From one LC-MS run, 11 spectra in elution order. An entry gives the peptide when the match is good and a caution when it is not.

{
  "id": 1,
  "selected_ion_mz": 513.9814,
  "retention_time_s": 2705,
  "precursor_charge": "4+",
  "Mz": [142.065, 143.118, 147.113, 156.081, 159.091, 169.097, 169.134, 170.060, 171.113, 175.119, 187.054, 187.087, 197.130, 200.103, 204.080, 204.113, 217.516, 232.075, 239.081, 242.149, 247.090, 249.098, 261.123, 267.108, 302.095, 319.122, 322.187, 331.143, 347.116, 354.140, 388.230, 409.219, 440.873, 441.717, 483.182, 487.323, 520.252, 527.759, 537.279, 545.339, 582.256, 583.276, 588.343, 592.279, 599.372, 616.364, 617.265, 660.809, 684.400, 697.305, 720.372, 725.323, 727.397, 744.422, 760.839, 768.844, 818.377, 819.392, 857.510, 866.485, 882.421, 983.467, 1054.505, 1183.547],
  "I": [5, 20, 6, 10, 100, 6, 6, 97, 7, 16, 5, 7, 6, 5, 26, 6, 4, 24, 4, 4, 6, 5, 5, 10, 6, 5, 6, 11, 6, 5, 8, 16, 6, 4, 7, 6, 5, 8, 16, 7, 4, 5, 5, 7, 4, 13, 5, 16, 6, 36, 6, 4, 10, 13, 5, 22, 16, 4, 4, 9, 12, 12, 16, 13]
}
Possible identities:
1. WC[Carbamidomethyl]AVSEHEATK[Carbamidomethyl]C[Carbamidomethyl]QSFR, 0.90
Calculated monoisotopic mass: 2051.8942 Da
Mass error: +1.1 ppm
Explained intensity: 61%
What each peak is:
175.12  y1
322.19  y2
409.22  y3
537.28  y4
697.31  y5
882.42  y6
441.72  y6^2
983.47  y7
1054.51  y8
527.76  y8^2
1183.55  y9
592.28  y9^2
660.81  y10^2
440.87  y10^3
725.32  y11^2
768.84  y12^2
818.38  y13^2
347.12  b2
520.25  y4-17
583.28  y9-18^2
319.12  a2
143.12  internal AV-28
171.11  internal AV
204.08  internal C[Carbamidomethyl]A-28
232.08  internal C[Carbamidomethyl]A
249.10  internal EH-18
267.11  internal EH
331.14  internal C[Carbamidomethyl]AV
354.14  internal SEH
483.18  internal SEHE
159.09  imm(W)

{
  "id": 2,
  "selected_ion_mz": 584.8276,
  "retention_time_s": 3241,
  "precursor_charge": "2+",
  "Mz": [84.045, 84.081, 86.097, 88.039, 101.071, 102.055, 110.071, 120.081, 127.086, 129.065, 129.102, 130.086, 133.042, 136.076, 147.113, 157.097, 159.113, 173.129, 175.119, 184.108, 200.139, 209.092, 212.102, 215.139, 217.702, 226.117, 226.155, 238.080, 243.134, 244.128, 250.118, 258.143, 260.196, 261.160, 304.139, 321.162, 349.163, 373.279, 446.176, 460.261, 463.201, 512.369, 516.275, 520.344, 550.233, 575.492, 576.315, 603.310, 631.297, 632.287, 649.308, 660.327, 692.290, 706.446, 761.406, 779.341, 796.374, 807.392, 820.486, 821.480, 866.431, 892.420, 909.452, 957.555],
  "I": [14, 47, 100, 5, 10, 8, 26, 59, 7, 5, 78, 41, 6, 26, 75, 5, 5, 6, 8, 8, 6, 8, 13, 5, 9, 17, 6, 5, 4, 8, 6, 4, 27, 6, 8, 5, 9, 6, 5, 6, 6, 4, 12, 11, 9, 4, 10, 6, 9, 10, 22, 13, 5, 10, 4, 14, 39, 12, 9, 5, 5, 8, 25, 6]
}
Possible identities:
1. [Delta:H(2)C(2)]-QGHNSVFLIK, 0.85
Calculated monoisotopic mass: 1167.6400 Da
Mass error: +0.5 ppm
Explained intensity: 75%
What each peak is:
147.11  y1
260.20  y2
373.28  y3
520.34  y4
706.45  y6
820.49  y7
957.56  y8
212.10  b2
349.16  b3
463.20  b4
550.23  b5
649.31  b6
796.37  b7
909.45  b8
129.10  y1-18
130.09  y1-17
446.18  b4-17
631.30  b6-18
632.29  b6-17
779.34  b7-17
892.42  b8-17
127.09  a1
184.11  a2
321.16  a3
576.32  parent-17^2
261.16  internal FL
84.05  imm(Q-17)
84.08  imm(K-17)
86.10  imm(L/I)
101.07  imm(Q)
110.07  imm(H)
120.08  imm(F)

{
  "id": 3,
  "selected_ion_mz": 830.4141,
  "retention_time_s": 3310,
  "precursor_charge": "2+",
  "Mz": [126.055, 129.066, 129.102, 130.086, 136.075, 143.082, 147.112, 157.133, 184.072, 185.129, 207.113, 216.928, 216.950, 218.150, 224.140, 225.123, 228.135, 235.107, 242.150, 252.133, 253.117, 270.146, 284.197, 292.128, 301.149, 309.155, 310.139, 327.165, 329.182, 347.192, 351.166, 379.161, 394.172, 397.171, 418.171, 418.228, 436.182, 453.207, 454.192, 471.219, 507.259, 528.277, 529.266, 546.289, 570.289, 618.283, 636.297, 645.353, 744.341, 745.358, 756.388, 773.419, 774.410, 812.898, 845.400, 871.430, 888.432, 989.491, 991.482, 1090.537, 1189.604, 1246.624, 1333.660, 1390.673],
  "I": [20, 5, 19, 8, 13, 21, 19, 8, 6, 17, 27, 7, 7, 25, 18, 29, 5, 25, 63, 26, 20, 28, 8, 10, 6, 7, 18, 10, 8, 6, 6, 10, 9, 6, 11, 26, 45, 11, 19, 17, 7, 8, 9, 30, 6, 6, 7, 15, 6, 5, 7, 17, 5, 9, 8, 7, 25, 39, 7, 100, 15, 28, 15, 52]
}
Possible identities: no reliable match

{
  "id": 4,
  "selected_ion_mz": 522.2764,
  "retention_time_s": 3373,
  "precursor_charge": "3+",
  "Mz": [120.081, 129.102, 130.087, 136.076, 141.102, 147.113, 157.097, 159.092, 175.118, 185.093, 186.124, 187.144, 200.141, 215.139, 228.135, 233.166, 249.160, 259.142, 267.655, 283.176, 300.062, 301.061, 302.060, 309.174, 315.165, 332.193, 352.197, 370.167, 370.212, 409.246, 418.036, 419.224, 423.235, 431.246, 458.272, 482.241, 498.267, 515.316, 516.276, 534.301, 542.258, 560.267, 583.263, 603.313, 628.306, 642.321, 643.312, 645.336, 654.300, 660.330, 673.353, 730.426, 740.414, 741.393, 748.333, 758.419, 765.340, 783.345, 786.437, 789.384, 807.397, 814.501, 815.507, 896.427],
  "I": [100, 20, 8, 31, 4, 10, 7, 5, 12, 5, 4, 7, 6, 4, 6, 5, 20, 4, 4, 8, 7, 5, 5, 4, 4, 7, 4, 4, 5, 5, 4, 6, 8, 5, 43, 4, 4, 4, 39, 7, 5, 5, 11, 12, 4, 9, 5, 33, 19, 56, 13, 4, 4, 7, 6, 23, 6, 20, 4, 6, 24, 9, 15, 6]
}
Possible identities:
1. SPK[Carbamidomethyl]FQLFGSPSGQK, 0.65
2. [Carbamidomethyl]-SPKFQLFGSPSGQK, 0.10
Too few site-determining ions to place the modification firmly.
What each peak is (top candidate):
147.11  y1
332.19  y3
419.22  y4
516.28  y5
603.31  y6
660.33  y7
807.40  y8
185.09  b2
370.21  b3
259.14  b4^2
645.34  b5
758.42  b6
129.10  y1-18
130.09  y1-17
315.17  y3-17
498.27  y5-18
642.32  y7-18
643.31  y7-17
789.38  y8-18
352.20  b3-18
628.31  b5-17
740.41  b6-18
741.39  b6-17
157.10  a2
730.43  a6
283.18  internal PK[Carbamidomethyl]
120.08  imm(F)

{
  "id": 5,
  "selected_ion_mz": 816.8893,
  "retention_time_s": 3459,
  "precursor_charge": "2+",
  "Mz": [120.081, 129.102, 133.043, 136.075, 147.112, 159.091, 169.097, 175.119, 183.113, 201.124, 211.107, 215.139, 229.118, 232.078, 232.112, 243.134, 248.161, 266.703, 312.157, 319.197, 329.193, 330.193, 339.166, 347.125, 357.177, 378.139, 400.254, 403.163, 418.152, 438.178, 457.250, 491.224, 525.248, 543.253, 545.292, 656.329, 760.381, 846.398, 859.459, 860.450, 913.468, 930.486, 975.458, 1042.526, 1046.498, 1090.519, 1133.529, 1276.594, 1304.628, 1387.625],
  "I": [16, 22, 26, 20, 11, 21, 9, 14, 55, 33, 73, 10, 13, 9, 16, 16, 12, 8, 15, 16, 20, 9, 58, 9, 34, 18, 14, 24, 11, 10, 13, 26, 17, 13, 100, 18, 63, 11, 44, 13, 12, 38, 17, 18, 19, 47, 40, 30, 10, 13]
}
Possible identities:
1. [Acetyl]-SVQWC[Carbamidomethyl]AVSQPEATK, 0.80
What each peak is:
147.11  y1
248.16  y2
319.20  y3
545.29  y5
760.38  y7
859.46  y8
930.49  y9
1090.52  y10
1276.59  y11
229.12  b2
357.18  b3
543.25  b4
129.10  y1-18
656.33  y6-17
913.47  y9-17
1387.63  y12-17
211.11  b2-18
339.17  b3-18
525.25  b4-18
201.12  a2
418.15  internal WC[Carbamidomethyl]A
133.04  imm(C(cam))
159.09  imm(W)

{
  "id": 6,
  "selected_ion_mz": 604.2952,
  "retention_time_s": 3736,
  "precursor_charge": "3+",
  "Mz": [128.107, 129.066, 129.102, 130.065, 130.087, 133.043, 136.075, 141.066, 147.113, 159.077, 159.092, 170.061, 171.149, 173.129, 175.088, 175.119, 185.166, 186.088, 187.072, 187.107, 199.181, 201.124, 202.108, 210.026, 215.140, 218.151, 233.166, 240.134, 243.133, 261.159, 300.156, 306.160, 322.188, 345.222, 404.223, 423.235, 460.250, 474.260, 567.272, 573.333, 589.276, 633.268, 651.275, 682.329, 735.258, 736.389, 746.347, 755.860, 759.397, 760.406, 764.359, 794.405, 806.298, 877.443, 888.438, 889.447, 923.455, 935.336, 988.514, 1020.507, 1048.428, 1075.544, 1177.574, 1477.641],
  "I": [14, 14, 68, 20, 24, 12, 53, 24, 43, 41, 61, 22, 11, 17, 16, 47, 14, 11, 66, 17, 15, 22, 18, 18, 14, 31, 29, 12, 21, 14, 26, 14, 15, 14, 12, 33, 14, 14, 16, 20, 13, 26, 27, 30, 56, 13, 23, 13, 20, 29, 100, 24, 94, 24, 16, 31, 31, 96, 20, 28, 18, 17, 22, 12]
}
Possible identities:
1. GELFWDDGQTKDTVAK isolated at M+1, 0.99
Calculated monoisotopic mass: 1808.8581 Da
Explained intensity: 28%
What each peak is:
147.11  y1
218.15  y2
474.26  y9^2
1177.57  y11
682.33  y12^2
755.86  y13^2
187.07  b2
300.16  b3
1048.43  b9
129.10  y1-18
130.09  y1-17
201.12  y2-17
322.19  y6-18^2
159.08  a2
159.09  imm(W)

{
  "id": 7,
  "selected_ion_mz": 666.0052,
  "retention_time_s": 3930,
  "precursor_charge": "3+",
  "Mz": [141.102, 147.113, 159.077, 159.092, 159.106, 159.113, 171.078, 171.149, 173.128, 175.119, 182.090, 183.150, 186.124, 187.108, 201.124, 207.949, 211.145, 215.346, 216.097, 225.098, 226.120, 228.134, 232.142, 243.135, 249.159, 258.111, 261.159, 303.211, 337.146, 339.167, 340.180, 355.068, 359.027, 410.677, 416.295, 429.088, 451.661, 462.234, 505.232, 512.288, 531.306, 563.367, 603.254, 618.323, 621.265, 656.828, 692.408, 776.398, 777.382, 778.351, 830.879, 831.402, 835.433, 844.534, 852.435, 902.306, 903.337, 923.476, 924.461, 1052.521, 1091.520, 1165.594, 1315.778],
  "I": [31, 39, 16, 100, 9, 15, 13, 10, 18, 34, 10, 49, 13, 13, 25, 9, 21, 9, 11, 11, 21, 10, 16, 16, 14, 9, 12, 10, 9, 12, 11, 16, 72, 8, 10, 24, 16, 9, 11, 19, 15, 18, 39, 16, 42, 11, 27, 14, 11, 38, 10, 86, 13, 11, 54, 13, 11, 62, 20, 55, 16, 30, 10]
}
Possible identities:
1. [Carbamidomethyl]-KC[Carbamidomethyl]STSPLLEAC[Carbamidomethyl]EFLRK, 0.65
2. K[Carbamidomethyl]C[Carbamidomethyl]STSPLLEAC[Carbamidomethyl]EFLRK, 0.25
Too few site-determining ions to place the modification firmly.
What each peak is (top candidate):
147.11  y1
303.21  y2
416.30  y3
563.37  y4
692.41  y5
852.44  y6
923.48  y7
462.23  y7^2
1052.52  y8
1165.59  y9
186.12  b1
621.27  b5
831.40  b7
603.25  b5-18

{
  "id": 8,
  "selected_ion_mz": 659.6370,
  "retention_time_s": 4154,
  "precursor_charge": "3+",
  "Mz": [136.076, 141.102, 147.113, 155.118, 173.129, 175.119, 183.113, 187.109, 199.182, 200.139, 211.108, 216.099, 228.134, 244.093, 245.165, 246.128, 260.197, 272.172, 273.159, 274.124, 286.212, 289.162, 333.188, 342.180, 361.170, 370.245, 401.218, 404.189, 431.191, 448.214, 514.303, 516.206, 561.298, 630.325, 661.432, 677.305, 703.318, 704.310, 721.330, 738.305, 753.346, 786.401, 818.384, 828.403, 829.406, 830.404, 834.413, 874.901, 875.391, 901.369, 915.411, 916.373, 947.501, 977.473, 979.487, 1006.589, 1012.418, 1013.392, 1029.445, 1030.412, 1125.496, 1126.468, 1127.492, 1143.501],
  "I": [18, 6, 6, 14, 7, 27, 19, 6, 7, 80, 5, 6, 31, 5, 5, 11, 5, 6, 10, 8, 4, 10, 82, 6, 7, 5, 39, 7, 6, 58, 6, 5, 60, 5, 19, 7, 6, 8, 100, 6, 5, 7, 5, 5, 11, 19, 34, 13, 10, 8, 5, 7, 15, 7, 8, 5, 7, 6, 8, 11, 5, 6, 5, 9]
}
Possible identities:
1. NLNEKDYELLC[Carbamidomethyl]LDGTR plus an aluminium ion in place of three protons (+23.958 Da), site not determined, 0.90
What each peak is:
175.12  y1
333.19  y3
448.21  y4
561.30  y5
721.33  y6
361.17  y6^2
834.41  y7
947.50  y8
875.39  y14^2
228.13  b2
342.18  b3
738.31  b6
901.37  b7
1030.41  b8
1143.50  b9
431.19  y4-17
216.10  y4-17^2
703.32  y6-18
704.31  y6-17
211.11  b2-17
1013.39  b8-17
1125.50  b9-18
1126.47  b9-17
200.14  a2
244.09  internal NE
246.13  internal LC[Carbamidomethyl]-28
274.12  internal LC[Carbamidomethyl]
136.08  imm(Y)

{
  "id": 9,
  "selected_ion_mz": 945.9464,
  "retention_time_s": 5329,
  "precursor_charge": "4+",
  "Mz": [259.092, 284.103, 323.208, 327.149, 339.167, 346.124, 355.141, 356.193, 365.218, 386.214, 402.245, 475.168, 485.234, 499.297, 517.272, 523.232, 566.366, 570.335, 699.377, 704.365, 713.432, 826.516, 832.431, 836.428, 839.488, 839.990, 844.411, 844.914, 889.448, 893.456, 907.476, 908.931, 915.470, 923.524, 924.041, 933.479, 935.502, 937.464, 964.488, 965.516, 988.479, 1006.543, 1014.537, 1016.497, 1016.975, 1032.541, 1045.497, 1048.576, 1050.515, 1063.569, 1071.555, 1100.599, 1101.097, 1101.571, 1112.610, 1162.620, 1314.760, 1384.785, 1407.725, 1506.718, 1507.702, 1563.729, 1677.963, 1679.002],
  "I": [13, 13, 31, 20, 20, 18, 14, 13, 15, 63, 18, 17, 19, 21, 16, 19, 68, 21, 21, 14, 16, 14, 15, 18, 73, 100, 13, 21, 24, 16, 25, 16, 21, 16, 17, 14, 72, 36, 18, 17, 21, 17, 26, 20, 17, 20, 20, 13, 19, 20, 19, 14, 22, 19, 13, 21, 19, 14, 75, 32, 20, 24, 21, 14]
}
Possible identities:
1. YFAHSILTVSEEEWNTGETYTC[Carbamidomethyl]VVAH[Carbamidomethyl]EALPNR, 0.35
What each peak is:
386.21  y3
499.30  y4
570.34  y5
699.38  y6
893.46  y7
964.49  y8
1063.57  y9
1162.62  y10
844.41  y14^2
908.93  y15^2
832.43  b7
933.48  b8
1032.54  b9
1506.72  b13
915.47  b8-18
1014.54  b9-18
1101.57  b10-18
346.12  internal SEE
475.17  internal SEEE
844.91  y14^2 13C

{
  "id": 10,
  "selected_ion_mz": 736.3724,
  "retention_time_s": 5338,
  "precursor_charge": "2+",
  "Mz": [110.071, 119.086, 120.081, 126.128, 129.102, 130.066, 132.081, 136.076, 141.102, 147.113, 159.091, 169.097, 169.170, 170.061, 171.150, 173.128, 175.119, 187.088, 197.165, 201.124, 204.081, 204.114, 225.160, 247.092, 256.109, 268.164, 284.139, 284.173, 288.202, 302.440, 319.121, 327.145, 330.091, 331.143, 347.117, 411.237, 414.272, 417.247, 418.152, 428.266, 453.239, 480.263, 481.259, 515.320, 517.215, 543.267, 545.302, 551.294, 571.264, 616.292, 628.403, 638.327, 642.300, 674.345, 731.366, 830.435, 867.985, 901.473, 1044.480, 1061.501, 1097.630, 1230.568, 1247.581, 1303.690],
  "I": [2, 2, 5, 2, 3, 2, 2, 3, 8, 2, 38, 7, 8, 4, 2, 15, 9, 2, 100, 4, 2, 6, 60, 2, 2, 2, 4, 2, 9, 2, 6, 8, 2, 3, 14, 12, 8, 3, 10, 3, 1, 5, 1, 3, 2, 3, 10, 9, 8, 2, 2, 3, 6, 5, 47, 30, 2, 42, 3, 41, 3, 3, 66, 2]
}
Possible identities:
1. [Delta:H(2)C(2)]-VVWC[Carbamidomethyl]AVGEQELR, 0.85
Calculated monoisotopic mass: 1470.7289 Da
Mass error: +0.9 ppm
Explained intensity: 77%
What each peak is:
175.12  y1
288.20  y2
417.25  y3
545.30  y4
674.35  y5
731.37  y6
830.44  y7
901.47  y8
1061.50  y9
1247.58  y10
225.16  b2
411.24  b3
571.26  b4
642.30  b5
1044.48  y9-17
197.17  a2
319.12  internal WC[Carbamidomethyl]-28
331.14  internal C[Carbamidomethyl]AV
347.12  internal WC[Carbamidomethyl]
418.15  internal WC[Carbamidomethyl]A
159.09  imm(W)

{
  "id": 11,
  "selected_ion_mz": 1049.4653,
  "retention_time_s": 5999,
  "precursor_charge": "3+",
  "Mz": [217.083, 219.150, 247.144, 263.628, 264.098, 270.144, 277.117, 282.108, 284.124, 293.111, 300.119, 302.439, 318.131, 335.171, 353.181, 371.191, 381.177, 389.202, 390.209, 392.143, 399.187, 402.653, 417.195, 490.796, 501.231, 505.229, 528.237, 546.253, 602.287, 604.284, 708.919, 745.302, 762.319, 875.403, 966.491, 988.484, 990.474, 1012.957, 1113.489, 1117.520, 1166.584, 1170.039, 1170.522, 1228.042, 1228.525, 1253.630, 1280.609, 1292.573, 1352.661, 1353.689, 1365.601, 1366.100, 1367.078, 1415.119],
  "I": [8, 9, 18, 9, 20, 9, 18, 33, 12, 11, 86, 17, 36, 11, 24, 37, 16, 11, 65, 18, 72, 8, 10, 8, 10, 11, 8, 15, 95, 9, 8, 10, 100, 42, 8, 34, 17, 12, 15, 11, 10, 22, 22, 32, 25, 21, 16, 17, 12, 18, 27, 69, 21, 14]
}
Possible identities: no peptide assigned

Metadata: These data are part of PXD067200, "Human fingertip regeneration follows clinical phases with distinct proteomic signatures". Species sampled: Homo sapiens. Wound fluid proteins separated by gel; gel regions excised, reduced, alkylated, in-gel trypsin digested; retention time peptide standards spiked; nano-LC with trap column, 90 min gradient; Q Exactive HF data-dependent acquisition, label-free. Conditions of this sample: material: wound fluid; clinical group: fingertip amputation wound; treatment: silicone finger cap. Peptides were generated by digestion with trypsin. MS used: Q Exactive HF.